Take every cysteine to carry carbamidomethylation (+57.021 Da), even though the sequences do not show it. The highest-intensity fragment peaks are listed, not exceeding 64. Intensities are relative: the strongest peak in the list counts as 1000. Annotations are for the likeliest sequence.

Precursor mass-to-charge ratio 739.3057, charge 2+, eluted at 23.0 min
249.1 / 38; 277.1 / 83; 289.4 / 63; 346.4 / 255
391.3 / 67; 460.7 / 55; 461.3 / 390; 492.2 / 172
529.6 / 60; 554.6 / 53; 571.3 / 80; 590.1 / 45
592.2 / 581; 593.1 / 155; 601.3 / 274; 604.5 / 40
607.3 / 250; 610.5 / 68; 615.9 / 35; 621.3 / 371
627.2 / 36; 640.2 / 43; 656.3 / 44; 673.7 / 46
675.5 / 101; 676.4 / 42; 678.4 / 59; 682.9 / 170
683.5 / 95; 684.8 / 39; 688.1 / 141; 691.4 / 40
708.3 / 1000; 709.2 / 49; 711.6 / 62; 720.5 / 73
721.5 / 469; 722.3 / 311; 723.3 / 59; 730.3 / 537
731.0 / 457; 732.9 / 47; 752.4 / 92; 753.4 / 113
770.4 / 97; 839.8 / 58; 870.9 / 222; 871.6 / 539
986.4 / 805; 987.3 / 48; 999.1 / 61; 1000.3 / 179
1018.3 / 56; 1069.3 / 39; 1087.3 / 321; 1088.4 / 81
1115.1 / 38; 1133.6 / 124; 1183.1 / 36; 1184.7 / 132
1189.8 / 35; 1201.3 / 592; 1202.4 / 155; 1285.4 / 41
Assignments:
y3 +GNR: 346.4
y4 +N[+0.9840]: 461.3
y5 +C: 621.3
y6 +S: 708.3
y7 +Y: 871.6
y8 +D: 986.4
y9 +T: 1087.3
y10 +N: 1201.3
y10 2+: 601.3
y11 2+ +Y: 682.9
b2 +LY: 277.1
b3 +N: 391.3
b4 +T: 492.2
b5 +D: 607.3
b6 +Y: 770.4
y6-NH3: 691.4
b5-NH3: 590.1
b6-H2O: 752.4
b6-NH3: 753.4
b8-NH3: 1000.3
b11-H2O: 1285.4
a2: 249.1
precursor-H2O 2+: 730.3
y6 isotope: 709.2
y8 isotope: 987.3
y9 isotope: 1088.4
y10 isotope: 1202.4
Likeliest peptide: LYNTDYSCN[+0.9840]GNR
Match probability: 95%
Alternative assignments: none
Modifications: deamidation on N9; Chemical formula: C60H88N18O24S; Precursor error: +2.0 ppm; Explained intensity: 62%; Bond coverage: 9 of 11; Measured neutral mass: 1476.597 Da

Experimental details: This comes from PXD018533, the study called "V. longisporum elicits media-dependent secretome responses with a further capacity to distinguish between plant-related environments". Source species: Verticillium longisporum. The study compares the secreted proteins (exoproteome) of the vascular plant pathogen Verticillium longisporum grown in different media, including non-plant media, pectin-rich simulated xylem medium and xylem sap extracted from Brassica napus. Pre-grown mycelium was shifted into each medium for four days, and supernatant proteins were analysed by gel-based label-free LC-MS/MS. Conditions of this sample: strain: Vl43; material: culture supernatant (exoproteome); medium: simulated xylem medium; time: 4 days in test medium after 4 days pre-culture. Protein digestion was performed with trypsin. Fragment spectra were generated by CID and measured on LTQ Orbitrap Velos. Fragment masses are of low resolution, good to about 0.5 m/z.